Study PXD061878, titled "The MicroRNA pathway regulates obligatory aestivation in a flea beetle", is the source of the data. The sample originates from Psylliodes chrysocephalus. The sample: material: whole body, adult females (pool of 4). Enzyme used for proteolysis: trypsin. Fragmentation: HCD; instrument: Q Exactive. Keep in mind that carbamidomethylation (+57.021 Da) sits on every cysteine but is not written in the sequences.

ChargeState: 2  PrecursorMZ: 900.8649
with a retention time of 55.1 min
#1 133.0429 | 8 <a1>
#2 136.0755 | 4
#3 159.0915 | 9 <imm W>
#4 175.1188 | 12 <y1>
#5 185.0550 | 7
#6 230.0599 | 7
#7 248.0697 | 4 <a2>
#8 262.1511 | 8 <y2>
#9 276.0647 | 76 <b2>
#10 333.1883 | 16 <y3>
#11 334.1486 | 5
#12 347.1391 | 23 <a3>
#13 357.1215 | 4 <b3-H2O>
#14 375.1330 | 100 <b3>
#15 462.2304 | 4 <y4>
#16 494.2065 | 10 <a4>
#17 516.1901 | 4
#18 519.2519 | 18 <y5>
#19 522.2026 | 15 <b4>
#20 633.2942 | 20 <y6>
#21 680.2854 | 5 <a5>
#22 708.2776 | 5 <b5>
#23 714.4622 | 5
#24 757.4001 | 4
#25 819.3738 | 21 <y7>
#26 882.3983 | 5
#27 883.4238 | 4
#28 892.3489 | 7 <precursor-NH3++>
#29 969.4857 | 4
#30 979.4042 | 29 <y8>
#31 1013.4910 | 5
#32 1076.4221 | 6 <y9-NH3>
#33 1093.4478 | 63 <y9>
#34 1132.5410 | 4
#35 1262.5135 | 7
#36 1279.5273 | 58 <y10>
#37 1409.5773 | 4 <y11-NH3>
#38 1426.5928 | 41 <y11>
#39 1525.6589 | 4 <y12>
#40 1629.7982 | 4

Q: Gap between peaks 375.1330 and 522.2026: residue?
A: The peaks are 147.0696 apart, matching phenylalanine (F) with residue mass 147.0684.

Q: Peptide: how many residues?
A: Peptide length = 14 residues.

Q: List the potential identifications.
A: CDVFWNCWNGEASR (0.99)